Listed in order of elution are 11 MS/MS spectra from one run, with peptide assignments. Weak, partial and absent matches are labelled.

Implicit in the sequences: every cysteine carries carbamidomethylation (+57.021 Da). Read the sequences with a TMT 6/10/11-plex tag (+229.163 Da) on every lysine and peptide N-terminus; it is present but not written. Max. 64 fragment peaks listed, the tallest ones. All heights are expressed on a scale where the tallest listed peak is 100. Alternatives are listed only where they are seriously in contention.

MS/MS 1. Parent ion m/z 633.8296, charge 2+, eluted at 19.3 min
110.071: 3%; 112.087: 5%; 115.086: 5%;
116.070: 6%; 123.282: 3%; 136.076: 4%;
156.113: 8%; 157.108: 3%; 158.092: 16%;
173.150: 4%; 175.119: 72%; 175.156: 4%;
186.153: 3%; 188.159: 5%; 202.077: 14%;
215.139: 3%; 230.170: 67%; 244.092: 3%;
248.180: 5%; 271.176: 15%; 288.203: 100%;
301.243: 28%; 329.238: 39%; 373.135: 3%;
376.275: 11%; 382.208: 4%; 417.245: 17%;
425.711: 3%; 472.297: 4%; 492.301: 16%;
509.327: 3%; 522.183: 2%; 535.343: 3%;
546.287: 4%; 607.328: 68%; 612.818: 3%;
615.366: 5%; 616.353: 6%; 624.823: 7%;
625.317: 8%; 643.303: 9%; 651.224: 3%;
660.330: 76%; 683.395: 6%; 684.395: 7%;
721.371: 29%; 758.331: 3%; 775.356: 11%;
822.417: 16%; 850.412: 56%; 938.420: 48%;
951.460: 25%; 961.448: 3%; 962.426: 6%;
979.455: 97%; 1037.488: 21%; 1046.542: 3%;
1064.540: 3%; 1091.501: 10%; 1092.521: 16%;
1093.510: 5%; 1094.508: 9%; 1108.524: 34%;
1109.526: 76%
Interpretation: VYDNEEIR [0.99]
Monoisotopic mass: 1265.6455 Da | Source protein: DNA gyrase subunit B (gyrB, A0A3G5Z5C6)
Ions assigned: 288.203 y2 | 979.455 b6 | 660.330 y5 | 175.119 y1 | 607.328 b3 | 230.170 tag ion | 850.412 b5 | 938.420 y7 | 329.238 b1 | 721.371 b4 | 301.243 a1 | 951.460 a6 | 417.245 y3 | 822.417 a5 | 492.301 b2 | 158.092 y1-17 | 271.176 y2-17 | 775.356 y6 | 643.303 y5-17 | 625.317 parent-17^2+ | 624.823 parent-18^2+ | 962.426 b6-17 | 112.087 imm R-17 | 136.076 imm Y | 546.287 y4 | 244.092 int NE | 758.331 y6-17 | 373.135 int NEE | 961.448 b6-18 | 157.108 y1-18 | 522.183 int YDNE

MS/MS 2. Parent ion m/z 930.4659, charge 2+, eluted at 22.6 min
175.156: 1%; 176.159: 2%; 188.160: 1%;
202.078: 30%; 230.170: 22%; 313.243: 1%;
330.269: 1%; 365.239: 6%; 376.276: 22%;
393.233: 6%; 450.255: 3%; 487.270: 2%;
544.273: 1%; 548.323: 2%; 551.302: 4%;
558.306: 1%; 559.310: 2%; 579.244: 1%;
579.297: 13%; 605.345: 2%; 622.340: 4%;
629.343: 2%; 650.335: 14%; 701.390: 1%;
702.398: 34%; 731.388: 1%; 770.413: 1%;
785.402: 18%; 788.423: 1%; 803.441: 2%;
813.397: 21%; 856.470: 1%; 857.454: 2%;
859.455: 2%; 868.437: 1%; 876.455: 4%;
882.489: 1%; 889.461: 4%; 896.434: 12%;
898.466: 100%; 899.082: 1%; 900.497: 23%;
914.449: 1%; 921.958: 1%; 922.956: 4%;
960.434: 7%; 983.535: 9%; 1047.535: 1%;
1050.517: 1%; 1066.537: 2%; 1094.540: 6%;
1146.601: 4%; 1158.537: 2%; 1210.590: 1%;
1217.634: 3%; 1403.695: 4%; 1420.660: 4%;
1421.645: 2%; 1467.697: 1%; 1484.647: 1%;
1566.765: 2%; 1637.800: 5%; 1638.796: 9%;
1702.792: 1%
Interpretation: YGEAYM(+15.99)PTPGGDK [0.99]
Monoisotopic mass: 1858.9177 Da
Ions assigned: 898.466 parent-64^2+ | 702.398 y5 | 900.497 y7 | 376.276 y1 | 230.170 tag ion | 813.397 b5 | 785.402 a5 | 650.335 b4 | 579.297 b3 | 896.434 b6-64 | 983.535 y8-64 | 960.434 b6 | 365.239 a1 | 1094.540 b8-64 | 393.233 b1 | 1420.660 b12-64 | 551.302 a3 | 622.340 a4 | 1146.601 y9-64 | 1403.695 y12-64 | 450.255 b2 | 1217.634 y10-64 | 1158.537 b8 | 605.345 y4 | 803.441 y6 | 548.323 y3 | 1484.647 b12 | 1047.535 y8 | 921.958 parent-17^2+ | 882.489 y7-18 | 1467.697 y12 | 1210.590 y9

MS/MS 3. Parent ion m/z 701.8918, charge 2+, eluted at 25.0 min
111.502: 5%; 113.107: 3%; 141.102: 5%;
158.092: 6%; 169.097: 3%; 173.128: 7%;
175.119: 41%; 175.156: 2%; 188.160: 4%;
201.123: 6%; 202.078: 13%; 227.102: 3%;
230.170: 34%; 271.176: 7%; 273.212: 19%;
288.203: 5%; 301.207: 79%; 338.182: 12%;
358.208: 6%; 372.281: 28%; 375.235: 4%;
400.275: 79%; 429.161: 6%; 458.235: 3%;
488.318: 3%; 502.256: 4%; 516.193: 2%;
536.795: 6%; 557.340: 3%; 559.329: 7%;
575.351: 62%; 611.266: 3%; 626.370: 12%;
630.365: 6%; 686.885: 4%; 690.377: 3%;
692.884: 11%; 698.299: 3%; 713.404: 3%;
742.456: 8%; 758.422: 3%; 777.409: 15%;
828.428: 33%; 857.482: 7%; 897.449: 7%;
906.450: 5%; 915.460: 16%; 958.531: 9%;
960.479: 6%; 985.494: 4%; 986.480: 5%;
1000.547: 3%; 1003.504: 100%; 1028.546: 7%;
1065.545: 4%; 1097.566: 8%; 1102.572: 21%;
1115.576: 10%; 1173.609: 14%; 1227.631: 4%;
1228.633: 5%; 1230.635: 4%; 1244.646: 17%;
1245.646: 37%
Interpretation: AVPESDSLSIR [0.99]
Monoisotopic mass: 1401.7666 Da | Source protein: Sigma-54-dependent Fis family transcriptional regulator (EU348_17170, A0A411DR60)
Ions assigned: 1003.504 y9 | 400.275 b2 | 301.207 b1 | 575.351 y5 | 175.119 y1 | 230.170 tag ion | 828.428 b6 | 372.281 a2 | 1102.572 y10 | 273.212 a1 | 915.460 b7 | 777.409 y7 | 626.370 b4 | 692.884 parent-18^2+ | 1115.576 b9 | 1097.566 b9-18 | 1028.546 b8 | 271.176 y2-17 | 173.128 int SL-28 | 897.449 b7-18 | 158.092 y1-17 | 429.161 int PESD | 201.123 int SL | 358.208 y3-17 | 986.480 y9-17 | 288.203 y2 | 906.450 y8 | 985.494 y9-18 | 502.256 y9^2+ | 375.235 y3 | 713.404 b5 | 488.318 y4 | 690.377 y6 | 557.340 y5-18 | 1000.547 a8 | 227.102 int PE | 516.193 int PESDS

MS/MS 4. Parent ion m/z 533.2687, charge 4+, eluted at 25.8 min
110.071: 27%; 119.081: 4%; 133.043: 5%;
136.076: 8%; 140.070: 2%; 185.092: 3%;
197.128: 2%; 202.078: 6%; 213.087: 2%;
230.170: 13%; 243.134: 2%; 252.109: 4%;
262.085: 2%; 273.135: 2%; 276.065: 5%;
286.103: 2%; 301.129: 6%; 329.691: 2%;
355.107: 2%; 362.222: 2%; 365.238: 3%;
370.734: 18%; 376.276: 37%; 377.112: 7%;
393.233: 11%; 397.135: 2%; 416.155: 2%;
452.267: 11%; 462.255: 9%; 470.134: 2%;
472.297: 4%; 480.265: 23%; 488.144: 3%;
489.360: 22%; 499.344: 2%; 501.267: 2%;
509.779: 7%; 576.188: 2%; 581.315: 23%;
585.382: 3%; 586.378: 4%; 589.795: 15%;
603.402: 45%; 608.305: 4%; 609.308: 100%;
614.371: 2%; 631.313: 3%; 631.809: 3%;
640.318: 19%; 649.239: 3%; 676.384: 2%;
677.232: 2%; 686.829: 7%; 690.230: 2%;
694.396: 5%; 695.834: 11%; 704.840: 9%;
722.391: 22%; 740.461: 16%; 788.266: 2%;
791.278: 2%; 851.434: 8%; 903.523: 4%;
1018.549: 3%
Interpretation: YSEIETCDYHNIK [0.65]; or YSEIETCDYHNLK [0.35]
Ions assigned under the best match: 609.308 b3 | 603.402 y3 | 376.276 y1 | 110.071 imm H | 480.265 b2 | 581.315 a3 | 489.360 y2 | 722.391 b4 | 640.318 y8^2+ | 370.734 y4^2+ | 740.461 y4 | 589.795 y7^2+ | 230.170 tag ion | 393.233 b1 | 695.834 y9-18^2+ | 452.267 y5^2+ | 704.840 y9^2+ | 462.255 b2-18 | 136.076 imm Y | 851.434 b5 | 377.112 int TCD | 509.779 y6^2+ | 301.129 int YH | 276.065 int CD | 133.043 imm C(cam) | 694.396 a4 | 252.109 int HN | 586.378 y3-17 | 903.523 y5 | 631.809 y8-17^2+ | 631.313 y8-18^2+ | 365.238 a1 | 1018.549 y6 | 273.135 int YH-28 | 362.222 y4-17^2+ | 416.155 int DYH | 262.085 int TC | 501.267 y6-17^2+ | 576.188 int CDYH | 243.134 int EI

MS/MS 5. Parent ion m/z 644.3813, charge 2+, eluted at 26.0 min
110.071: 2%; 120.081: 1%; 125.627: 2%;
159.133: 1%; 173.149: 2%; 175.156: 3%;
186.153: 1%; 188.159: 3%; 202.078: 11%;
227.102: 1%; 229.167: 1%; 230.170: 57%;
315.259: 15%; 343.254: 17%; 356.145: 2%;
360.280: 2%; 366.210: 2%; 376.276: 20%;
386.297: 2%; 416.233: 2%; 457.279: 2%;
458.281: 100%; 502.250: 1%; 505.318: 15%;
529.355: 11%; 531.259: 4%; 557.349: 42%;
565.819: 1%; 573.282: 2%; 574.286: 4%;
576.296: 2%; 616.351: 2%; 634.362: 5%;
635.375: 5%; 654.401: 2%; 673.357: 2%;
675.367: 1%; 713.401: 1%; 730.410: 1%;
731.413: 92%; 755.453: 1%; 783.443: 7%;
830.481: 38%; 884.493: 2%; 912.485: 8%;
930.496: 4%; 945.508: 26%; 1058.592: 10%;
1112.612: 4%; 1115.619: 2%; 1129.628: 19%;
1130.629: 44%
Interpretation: IDVPEEK [0.99]
Monoisotopic mass: 1286.7488 Da | Source protein: Polyprenyl synthetase family protein (EU348_16945, A0A411DR19)
Ions assigned: 458.281 b2 | 731.413 y4 | 230.170 tag ion | 557.349 b3 | 830.481 y5 | 945.508 y6 | 376.276 y1 | 343.254 b1 | 505.318 y2 | 315.259 a1 | 529.355 a3 | 912.485 b6 | 783.443 b5 | 635.375 parent-18^2+ | 634.362 y3 | 616.351 y3-18 | 654.401 b4 | 356.145 int PEE | 884.493 a6 | 366.210 y4^2+ | 713.401 y4-18 | 227.102 int PE | 755.453 a5

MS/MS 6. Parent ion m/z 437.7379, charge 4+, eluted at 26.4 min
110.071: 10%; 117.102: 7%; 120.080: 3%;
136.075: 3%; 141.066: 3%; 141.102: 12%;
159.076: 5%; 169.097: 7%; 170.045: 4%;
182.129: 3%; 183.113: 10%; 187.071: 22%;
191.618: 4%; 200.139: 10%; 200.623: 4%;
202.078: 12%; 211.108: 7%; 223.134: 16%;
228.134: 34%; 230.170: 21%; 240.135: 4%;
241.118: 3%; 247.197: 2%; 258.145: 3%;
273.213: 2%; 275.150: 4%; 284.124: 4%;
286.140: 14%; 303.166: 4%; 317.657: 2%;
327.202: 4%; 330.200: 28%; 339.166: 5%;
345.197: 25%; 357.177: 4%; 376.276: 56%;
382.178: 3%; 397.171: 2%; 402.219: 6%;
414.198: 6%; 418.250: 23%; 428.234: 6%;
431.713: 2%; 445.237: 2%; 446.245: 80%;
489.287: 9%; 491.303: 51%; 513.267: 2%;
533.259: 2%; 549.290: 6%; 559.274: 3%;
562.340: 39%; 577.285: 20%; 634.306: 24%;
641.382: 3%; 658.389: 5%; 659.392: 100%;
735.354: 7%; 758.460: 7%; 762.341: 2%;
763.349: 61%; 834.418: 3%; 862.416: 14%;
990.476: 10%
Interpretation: DTMGEVQVPADK [0.99]
Monoisotopic mass: 1746.9228 Da
Ions assigned: 659.392 y4 | 446.245 b2 | 763.349 b5 | 376.276 y1 | 491.303 y2 | 562.340 y3 | 228.134 int VQ | 330.200 y4^2+ | 345.197 b1 | 634.306 b4 | 418.250 a2 | 187.071 int GE | 230.170 tag ion | 577.285 b3 | 862.416 b6 | 286.140 int GEV | 141.102 int PA-28 | 990.476 b7 | 200.139 int VQ-28 | 735.354 a5 | 758.460 y5 | 169.097 int PA | 549.290 a3 | 414.198 int GEVQ | 428.234 b2-18 | 339.166 int EVQ-18 | 159.076 int GE-28 | 284.124 int PAD | 357.177 int EVQ | 327.202 int VQV | 834.418 a6 | 559.274 b3-18 | 641.382 y4-18

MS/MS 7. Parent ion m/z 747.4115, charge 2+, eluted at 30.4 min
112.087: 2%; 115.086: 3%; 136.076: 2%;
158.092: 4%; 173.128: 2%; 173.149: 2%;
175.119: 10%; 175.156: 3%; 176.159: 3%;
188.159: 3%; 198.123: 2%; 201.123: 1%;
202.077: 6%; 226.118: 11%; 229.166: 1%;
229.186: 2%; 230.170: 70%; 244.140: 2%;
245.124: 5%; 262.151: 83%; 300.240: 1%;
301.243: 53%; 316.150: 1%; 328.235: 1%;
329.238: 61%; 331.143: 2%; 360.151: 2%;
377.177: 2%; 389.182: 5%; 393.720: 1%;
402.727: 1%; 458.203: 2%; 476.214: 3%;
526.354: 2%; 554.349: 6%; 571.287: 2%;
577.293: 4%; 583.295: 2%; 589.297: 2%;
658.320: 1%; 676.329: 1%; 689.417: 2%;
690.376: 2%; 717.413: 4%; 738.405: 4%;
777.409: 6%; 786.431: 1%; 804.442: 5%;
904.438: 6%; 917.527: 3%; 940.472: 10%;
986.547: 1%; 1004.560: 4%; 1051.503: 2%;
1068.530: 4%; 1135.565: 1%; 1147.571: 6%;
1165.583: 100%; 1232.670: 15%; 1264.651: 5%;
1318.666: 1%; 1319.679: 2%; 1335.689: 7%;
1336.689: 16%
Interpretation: VPQYSLSLDSR [0.99]
Monoisotopic mass: 1492.8088 Da
Ions assigned: 1165.583 y10 | 262.151 y2 | 230.170 tag ion | 329.238 b1 | 301.243 a1 | 1232.670 b9 | 226.118 int PQ | 175.119 y1 | 940.472 y8 | 554.349 b3 | 777.409 y7 | 1147.571 y10-18 | 389.182 int PQY | 804.442 b5 | 245.124 y2-17 | 1068.530 y9 | 717.413 b4 | 158.092 y1-17 | 1004.560 b7 | 738.405 parent-18^2+ | 577.293 y5 | 476.214 int PQYS | 917.527 b6 | 583.295 y10^2+ | 377.177 y3 | 360.151 y3-17 | 198.123 int PQ-28 | 136.076 imm Y | 690.376 y6 | 689.417 a4 | 1051.503 y9-17 | 112.087 imm R-17 | 244.140 y2-18 | 589.297 int PQYSL | 173.128 int SL-28 | 526.354 a3 | 676.329 int PQYSLS | 986.547 b7-18 | 786.431 b5-18 | 201.123 int SL | 316.150 int SLD

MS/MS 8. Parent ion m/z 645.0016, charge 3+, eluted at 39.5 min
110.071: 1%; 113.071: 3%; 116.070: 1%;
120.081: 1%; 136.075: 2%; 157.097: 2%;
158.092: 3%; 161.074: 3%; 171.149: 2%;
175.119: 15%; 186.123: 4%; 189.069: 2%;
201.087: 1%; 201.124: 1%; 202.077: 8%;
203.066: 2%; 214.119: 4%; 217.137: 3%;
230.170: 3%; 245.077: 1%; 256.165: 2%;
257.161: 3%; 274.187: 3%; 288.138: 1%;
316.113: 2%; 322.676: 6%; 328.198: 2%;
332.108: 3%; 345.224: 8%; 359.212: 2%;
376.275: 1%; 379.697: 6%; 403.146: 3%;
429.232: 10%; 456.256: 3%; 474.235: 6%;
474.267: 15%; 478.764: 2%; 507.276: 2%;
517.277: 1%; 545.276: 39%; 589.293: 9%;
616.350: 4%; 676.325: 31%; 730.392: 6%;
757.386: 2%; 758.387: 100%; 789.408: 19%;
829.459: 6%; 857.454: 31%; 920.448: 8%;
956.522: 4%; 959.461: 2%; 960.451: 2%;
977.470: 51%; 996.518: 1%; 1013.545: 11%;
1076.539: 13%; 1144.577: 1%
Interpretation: EDAVNVVGMLSDEAVR [0.99]
Monoisotopic mass: 1931.9825 Da
Ions assigned: 758.387 b5 | 977.470 y9 | 545.276 b3 | 676.325 y6 | 857.454 b6 | 789.408 y7 | 474.267 y4 | 175.119 y1 | 1076.539 y10 | 1013.545 b8 | 589.293 y5 | 920.448 y8 | 345.224 y3 | 730.392 a5 | 829.459 a6 | 474.235 b2 | 214.119 int VN | 186.123 int VN-28 | 956.522 b7 | 403.146 int SDEA | 456.256 y4-18 | 257.161 y2-17 | 230.170 tag ion | 332.108 int SDE | 158.092 y1-17 | 274.187 y2 | 161.074 int GM-28 | 959.461 y9-18 | 359.212 b1 | 960.451 y9-17 | 189.069 int GM | 328.198 y3-17 | 316.113 int DEA | 256.165 int VVG | 203.066 int SD | 157.097 int VG | 517.277 a3 | 288.138 int VGM | 1144.577 b9 | 201.124 int LS | 201.087 int EA | 245.077 int DE | 996.518 b8-17

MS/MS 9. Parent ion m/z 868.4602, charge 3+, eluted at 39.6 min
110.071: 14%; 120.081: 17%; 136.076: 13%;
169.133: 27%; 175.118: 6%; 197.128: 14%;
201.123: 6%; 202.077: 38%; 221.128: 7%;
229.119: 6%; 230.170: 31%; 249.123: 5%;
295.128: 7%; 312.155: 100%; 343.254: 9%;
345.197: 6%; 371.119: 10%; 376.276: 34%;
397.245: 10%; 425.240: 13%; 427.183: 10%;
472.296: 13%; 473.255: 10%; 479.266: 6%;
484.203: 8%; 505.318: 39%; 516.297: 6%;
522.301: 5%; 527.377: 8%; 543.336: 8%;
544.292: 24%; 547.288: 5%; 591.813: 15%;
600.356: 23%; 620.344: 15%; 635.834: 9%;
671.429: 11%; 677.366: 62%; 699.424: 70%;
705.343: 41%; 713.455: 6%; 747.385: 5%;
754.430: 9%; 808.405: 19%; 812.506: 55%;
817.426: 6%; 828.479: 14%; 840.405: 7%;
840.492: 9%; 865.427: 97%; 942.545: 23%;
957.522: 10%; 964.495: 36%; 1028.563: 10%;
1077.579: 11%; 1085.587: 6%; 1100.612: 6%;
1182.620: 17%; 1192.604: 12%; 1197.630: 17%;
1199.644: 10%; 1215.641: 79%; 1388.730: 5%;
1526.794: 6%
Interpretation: IEAGVINTGDP(+15.99)VDIVGMGDEK [0.99]
Monoisotopic mass: 2602.3566 Da | Source protein: Elongation factor Tu (tuf, A0A1Z3W546)
Ions assigned: 865.427 y6 | 699.424 b5 | 677.366 y4 | 812.506 b6 | 505.318 y2 | 964.495 y7 | 376.276 y1 | 230.170 tag ion | 600.356 b4 | 808.405 y5 | 1182.620 b10-17 | 620.344 y3 | 472.296 b2 | 1192.604 y9 | 671.429 a5 | 1077.579 y8 | 1199.644 b10 | 343.254 b1 | 543.336 b3 | 201.123 int DI-28 | 1526.794 b13 | 229.119 int DI

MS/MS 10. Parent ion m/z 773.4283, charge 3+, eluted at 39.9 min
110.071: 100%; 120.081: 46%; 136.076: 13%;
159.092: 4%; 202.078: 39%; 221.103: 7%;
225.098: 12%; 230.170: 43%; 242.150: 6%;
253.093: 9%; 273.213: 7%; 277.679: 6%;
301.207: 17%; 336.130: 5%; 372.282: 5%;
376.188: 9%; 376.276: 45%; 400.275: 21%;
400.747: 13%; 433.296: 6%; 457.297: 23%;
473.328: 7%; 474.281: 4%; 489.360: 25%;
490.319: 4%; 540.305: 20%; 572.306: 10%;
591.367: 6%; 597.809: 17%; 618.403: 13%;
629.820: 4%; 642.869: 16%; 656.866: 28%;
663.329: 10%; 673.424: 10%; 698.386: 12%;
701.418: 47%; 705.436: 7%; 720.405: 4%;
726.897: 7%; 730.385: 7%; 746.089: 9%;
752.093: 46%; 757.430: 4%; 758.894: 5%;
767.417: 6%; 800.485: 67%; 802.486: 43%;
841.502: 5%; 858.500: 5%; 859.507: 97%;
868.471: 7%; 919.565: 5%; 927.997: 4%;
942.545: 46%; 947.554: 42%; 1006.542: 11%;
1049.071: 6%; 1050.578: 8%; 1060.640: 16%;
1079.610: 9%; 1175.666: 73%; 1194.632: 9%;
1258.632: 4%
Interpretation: AVGPFVFIDHM(+15.99)GPSELK [0.99]
Monoisotopic mass: 2317.2546 Da
Ions assigned: 110.071 imm H | 859.507 y6 | 1175.666 b9 | 800.485 b6 | 701.418 b5 | 752.093 parent-64^3+ | 942.545 y7-64 | 120.081 imm F | 376.276 y1 | 230.170 tag ion | 802.486 y5 | 947.554 b7 | 656.866 b10^2+ | 489.360 y2 | 457.297 b3 | 400.275 b2 | 540.305 y8-64^2+ | 301.207 b1 | 1060.640 b8 | 618.403 y3 | 225.098 int DH-28 | 1006.542 y7 | 673.424 a5 | 572.306 y8^2+ | 1079.610 y8-64 | 1194.632 y9-64 | 253.093 int DH | 376.188 int FID | 705.436 y4 | 273.213 a1 | 730.385 b11^2+ | 767.417 parent-18^3+ | 919.565 a7 | 372.282 a2 | 841.502 y6-18 | 758.894 b12^2+ | 1258.632 y9 | 629.820 y9^2+

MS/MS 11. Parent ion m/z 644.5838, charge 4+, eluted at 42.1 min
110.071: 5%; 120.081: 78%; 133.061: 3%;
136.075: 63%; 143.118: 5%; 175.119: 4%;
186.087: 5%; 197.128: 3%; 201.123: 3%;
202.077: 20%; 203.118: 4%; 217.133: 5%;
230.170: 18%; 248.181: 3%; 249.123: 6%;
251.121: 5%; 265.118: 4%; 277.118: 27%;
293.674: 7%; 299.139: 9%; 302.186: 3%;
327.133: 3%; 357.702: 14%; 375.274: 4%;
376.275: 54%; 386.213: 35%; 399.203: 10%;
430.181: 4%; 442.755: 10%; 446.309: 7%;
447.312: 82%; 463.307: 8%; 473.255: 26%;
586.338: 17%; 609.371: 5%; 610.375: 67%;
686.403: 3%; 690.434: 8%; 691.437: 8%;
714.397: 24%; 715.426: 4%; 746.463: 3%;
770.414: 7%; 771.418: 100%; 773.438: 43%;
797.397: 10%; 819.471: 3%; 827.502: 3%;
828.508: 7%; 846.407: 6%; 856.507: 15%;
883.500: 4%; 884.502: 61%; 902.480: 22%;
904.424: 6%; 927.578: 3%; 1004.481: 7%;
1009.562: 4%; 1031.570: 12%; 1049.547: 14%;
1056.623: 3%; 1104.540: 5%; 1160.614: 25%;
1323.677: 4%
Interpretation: HESVDILGFPFSISETFQHR [0.60]
Ions assigned: 120.081 imm F | 230.170 tag ion | 797.397 b5 | 399.203 b5^2+ | 904.424 y7 | 110.071 imm H | 1104.540 y9 | 175.119 y1
Likely interfering peptide: GADLQGLFEYYAK [z=3] - 376.275 y1 | 447.312 y2 | 473.255 b3 | 586.338 b4 | 610.375 y3 | 714.397 b5 | 771.418 b6 | 773.438 y4 | 884.502 b7 | 902.480 y5 | 1031.570 b8 | 1049.547 y6 | 1160.614 b9 | 1323.677 b10

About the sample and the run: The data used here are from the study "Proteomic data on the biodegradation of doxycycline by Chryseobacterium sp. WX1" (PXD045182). The sample is from Chryseobacterium sp. P567. The sample: strain: WX1; material: cells; time: 24 h; medium: doxycycline degradation medium. The protease here was trypsin. Fragmentation was carried out by HCD, with Orbitrap Exploris 480 as the instrument.